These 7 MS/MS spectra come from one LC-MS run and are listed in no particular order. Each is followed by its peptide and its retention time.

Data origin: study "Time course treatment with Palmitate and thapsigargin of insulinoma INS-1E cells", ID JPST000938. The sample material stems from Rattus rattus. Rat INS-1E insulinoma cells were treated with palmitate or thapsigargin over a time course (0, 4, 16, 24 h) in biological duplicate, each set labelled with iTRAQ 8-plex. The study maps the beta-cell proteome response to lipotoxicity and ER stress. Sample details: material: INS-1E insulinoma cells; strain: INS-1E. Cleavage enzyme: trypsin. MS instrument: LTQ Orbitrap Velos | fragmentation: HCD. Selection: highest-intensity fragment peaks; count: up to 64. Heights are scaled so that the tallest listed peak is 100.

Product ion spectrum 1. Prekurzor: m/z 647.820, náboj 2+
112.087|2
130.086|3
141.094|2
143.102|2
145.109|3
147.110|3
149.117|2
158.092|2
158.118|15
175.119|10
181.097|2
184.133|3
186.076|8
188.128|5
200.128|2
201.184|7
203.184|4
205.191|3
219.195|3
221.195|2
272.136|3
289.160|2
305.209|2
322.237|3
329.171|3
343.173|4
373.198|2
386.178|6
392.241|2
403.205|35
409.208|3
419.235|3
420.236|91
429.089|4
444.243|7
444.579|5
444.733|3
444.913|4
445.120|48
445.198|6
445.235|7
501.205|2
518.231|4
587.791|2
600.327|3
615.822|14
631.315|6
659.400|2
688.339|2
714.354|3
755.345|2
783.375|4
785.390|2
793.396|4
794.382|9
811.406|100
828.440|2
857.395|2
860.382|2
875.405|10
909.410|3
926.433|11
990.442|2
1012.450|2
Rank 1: (itraq8)-DPM(ox)IDNNR 0.99
Ion assignments: 112.087 imm. R-NH3 | 158.092 y1-NH3 | 175.119 y1 | 272.136 y2-NH3 | 289.160 y2 | 305.209 tag ion | 386.178 y3-NH3 | 392.241 a1 | 403.205 y3 | 420.236 b1 | 501.205 y4-NH3 | 518.231 y4 | 600.327 b3-CH4SO | 615.822 p-CH4SO²⁺ | 631.315 y5 | 714.354 y6-CH4SO | 811.406 y7-CH4SO | 828.440 b5-CH4SO | 857.395 y7-H2O | 875.405 y7
Recorded at 21.1 min

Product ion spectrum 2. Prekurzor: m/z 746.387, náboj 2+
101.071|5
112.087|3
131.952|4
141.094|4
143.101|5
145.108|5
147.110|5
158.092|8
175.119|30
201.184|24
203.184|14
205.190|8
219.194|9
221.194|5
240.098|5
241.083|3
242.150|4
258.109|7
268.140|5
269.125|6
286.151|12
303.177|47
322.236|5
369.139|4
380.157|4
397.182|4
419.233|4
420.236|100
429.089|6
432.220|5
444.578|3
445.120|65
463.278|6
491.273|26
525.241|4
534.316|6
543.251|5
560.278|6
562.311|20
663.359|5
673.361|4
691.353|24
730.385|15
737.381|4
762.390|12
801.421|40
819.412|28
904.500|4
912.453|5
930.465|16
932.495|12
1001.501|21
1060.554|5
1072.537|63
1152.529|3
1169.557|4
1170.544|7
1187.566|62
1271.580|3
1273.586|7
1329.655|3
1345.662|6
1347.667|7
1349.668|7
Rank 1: (itraq8)-DAAEAGLQEQR 0.99
Ion assignments: 101.071 imm. Q | 112.087 imm. R-NH3 | 158.092 y1-NH3 | 175.119 y1 | 240.098 internal QE-H2O | 242.150 internal LQ | 258.109 internal QE | 286.151 y2-NH3 | 303.177 y2 | 420.236 b1 | 432.220 y3 | 463.278 a2 | 491.273 b2 | 534.316 a3 | 543.251 y4-NH3 | 560.278 y4 | 562.311 b3 | 663.359 a4 | 673.361 y5 | 691.353 b4 | 730.385 y6 | 737.381 p-H2O²⁺ | 762.390 b5 | 801.421 y7 | 819.412 b6 | 904.500 a7 | 912.453 y8-H2O | 930.465 y8 | 932.495 b7 | 1001.501 y9 | 1060.554 b8 | 1072.537 y10
Recorded at 28.0 min

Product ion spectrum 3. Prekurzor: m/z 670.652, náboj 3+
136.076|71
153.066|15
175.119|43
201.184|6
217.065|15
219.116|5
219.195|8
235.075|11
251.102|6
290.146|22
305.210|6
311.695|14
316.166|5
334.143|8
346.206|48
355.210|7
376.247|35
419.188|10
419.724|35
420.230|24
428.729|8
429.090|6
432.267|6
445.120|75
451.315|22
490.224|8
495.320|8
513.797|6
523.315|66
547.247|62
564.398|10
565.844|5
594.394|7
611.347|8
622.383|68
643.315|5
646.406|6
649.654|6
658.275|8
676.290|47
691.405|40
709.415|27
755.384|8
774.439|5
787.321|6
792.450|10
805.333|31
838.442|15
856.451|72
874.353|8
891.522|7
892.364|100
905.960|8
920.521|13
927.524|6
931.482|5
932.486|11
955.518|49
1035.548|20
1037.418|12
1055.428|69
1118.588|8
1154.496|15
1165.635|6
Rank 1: (itraq8)-AFVSM(ox)VYSEEGAEDR 0.99
Ion assignments: 136.076 imm. Y | 175.119 y1 | 217.065 internal SM(ox)-H2O | 235.075 internal SM(ox) | 251.102 internal YS | 290.146 y2 | 305.210 tag ion | 334.143 internal VSM(ox) | 376.247 b1 | 419.188 y3 | 490.224 y4 | 495.320 a2 | 523.315 b2 | 547.247 y5 | 594.394 a3 | 622.383 b3 | 658.275 y6-H2O | 676.290 y6 | 691.405 b4-H2O | 709.415 b4 | 787.321 y7-H2O | 792.450 b5-CH4SO | 805.333 y7 | 838.442 b5-H2O | 856.451 b5 | 874.353 y8-H2O | 891.522 b6-CH4SO | 892.364 y8 | 927.524 a6 | 955.518 b6 | 1037.418 y9-H2O | 1055.428 y9 | 1118.588 b7 | 1154.496 y10
Recorded at 46.9 min

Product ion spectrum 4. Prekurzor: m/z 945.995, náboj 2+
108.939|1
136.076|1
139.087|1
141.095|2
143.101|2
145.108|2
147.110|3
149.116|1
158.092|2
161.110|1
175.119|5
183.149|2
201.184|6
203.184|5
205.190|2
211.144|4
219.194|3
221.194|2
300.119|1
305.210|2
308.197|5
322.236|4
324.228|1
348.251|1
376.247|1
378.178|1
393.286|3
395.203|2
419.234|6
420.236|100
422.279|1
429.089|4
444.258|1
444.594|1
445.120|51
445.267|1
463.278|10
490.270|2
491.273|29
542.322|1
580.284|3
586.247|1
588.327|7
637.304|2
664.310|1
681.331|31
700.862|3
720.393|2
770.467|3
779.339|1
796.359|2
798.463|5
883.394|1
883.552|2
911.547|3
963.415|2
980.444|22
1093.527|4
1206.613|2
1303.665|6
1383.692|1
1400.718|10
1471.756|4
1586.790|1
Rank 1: (itraq8)-DAPPLLPSDTGQGYR 0.99
Ion assignments: 136.076 imm. Y | 158.092 y1-NH3 | 175.119 y1 | 183.149 internal PL-CO | 211.144 internal PL | 300.119 internal PSD | 305.210 tag ion | 308.197 internal PPL | 324.228 internal PLL | 378.178 y3-NH3 | 395.203 y3 | 420.236 b1 | 463.278 a2 | 491.273 b2 | 580.284 y5 | 586.247 internal PSDTGQ | 588.327 b3 | 664.310 y6-NH3 | 681.331 y6 | 700.862 y13²⁺ | 770.467 a5 | 779.339 y7-NH3 | 796.359 y7 | 798.463 b5 | 883.394 y8 | 883.552 a6 | 911.547 b6 | 963.415 y9-NH3 | 980.444 y9 | 1093.527 y10 | 1206.613 y11 | 1303.665 y12 | 1383.692 y13-NH3 | 1400.718 y13 | 1471.756 y14
Recorded at 44.3 min

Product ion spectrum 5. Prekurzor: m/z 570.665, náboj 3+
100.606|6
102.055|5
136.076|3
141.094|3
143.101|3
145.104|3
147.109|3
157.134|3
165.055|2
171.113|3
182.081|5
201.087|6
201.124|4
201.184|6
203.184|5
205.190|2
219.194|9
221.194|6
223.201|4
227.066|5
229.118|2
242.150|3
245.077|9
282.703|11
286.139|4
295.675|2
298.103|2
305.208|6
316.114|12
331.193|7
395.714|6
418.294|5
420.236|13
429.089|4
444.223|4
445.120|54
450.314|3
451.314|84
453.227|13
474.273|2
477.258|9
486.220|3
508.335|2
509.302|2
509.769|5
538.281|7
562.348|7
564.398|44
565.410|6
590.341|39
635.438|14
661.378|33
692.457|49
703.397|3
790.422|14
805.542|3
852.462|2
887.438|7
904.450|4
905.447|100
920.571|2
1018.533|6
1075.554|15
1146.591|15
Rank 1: (itraq8)-DGLAEDLGALK(itraq8) 0.99
Ion assignments: 102.055 imm. E | 171.113 internal GL | 201.087 internal AE | 201.124 internal DL-CO | 227.066 internal ED-H2O | 229.118 internal DL | 242.150 internal GLA | 245.077 internal ED | 282.703 y2²⁺ | 286.139 internal DLG | 298.103 internal AED-H2O | 305.208 tag ion | 316.114 internal AED | 420.236 b1 | 451.314 y1 | 477.258 b2 | 562.348 a3 | 564.398 y2 | 565.410 y2 isotope | 590.341 b3 | 635.438 y3 | 661.378 b4 | 692.457 y4 | 790.422 b5 | 805.542 y5 | 887.438 b6-H2O | 905.447 b6 | 920.571 y6 | 1018.533 b7 | 1075.554 b8 | 1146.591 b9
Recorded at 51.2 min

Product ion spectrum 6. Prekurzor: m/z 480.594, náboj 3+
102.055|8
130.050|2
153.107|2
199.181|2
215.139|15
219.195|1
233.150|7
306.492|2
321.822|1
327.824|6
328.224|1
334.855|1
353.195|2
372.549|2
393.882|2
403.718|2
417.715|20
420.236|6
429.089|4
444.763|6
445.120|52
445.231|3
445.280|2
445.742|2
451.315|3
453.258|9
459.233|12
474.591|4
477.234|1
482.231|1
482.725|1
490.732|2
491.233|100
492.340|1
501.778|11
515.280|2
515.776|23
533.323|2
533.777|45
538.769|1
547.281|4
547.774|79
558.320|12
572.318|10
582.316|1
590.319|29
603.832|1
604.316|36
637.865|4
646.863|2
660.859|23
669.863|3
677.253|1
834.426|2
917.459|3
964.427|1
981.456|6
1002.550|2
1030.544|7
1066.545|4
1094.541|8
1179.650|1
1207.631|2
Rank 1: (itraq8)-DREEM(ox)LIIT 0.99
Ion assignments: 102.055 y1-H2O | 215.139 y2-H2O | 233.150 y2 | 328.224 y3-H2O | 353.195 b3²⁺ | 417.715 b4²⁺ | 420.236 b1 | 474.591 p-H2O³⁺ | 482.231 b5-H2O²⁺ | 482.725 b5-H2O²⁺ isotope | 491.233 b5²⁺ | 538.769 b6-H2O²⁺ | 547.774 b6²⁺ | 604.316 b7²⁺ | 660.859 b8²⁺ | 834.426 b4 | 917.459 b5-CH4SO | 964.427 b5-NH3 | 981.456 b5 | 1030.544 b6-CH4SO | 1066.545 a6 | 1094.541 b6 | 1207.631 b7
Recorded at 42.3 min

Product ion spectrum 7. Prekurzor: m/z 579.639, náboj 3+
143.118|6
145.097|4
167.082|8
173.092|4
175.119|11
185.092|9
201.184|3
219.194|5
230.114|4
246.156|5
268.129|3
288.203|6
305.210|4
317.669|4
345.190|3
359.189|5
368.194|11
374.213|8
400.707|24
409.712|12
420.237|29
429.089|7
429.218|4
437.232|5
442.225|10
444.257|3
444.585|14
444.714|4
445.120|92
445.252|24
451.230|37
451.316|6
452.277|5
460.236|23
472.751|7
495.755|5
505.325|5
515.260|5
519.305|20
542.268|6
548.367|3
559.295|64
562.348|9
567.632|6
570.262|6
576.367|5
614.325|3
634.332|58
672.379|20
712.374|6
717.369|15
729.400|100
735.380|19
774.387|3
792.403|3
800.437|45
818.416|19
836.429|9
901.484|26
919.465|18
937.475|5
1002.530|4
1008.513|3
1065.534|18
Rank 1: (itraq8)-DVDTTTAGINAQAR 0.99
Ion assignments: 145.097 internal TA-CO | 173.092 internal TA | 175.119 y1 | 230.114 internal TAG | 246.156 y2 | 305.210 tag ion | 374.213 y3 | 420.237 b1 | 445.252 y4 | 519.305 b2 | 542.268 y5-NH3 | 559.295 y5 | 634.332 b3 | 672.379 y6 | 712.374 y7-NH3 | 717.369 b4-H2O | 729.400 y7 | 735.380 b4 | 800.437 y8 | 818.416 b5-H2O | 836.429 b5 | 901.484 y9 | 919.465 b6-H2O | 937.475 b6 | 1002.530 y10 | 1008.513 b7 | 1065.534 b8
Recorded at 33.7 min